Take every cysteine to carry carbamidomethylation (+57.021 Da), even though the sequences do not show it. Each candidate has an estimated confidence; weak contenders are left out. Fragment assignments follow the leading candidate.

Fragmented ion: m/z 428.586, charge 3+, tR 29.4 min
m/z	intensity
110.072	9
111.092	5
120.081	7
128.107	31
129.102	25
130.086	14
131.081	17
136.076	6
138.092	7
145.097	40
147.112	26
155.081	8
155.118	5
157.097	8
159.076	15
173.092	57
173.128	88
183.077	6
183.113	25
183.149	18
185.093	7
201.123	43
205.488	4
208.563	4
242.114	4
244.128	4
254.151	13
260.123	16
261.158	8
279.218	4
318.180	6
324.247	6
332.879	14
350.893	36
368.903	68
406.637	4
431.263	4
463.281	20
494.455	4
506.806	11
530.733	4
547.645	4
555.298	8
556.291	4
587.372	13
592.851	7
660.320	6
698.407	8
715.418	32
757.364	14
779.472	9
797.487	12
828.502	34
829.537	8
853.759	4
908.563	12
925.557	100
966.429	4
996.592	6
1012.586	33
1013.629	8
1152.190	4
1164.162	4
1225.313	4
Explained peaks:
147.112: y1
261.158: y2
131.081: y2 2+
318.180: y3
431.263: y4
587.372: y5
715.418: y6
828.502: y7
925.557: y8
463.281: y8 2+
1012.586: y9
506.806: y9 2+
592.851: y11 2+
201.123: b2
129.102: y1-H2O
130.086: y1-NH3
244.128: y2-NH3
698.407: y6-NH3
183.113: b2-H2O
254.151: b3-H2O
173.128: a2
145.097: internal TA-CO
155.081: internal TA-H2O
157.097: internal SP-CO
159.076: internal AS
173.092: internal TA
185.093: internal SP
242.114: internal TAS-H2O
260.123: internal TAS
Suggested sequence: VTASPLQRLGNK
Confidence: 99%
PTMs: none
Intensity explained: 66%
Bonds covered: 11 of 11
Species: Homo sapiens
Observed mass: 1282.736 Da

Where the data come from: Organism(s): Homo sapiens. The sample was digested using trypsin. The experiment used HCD for fragmentation.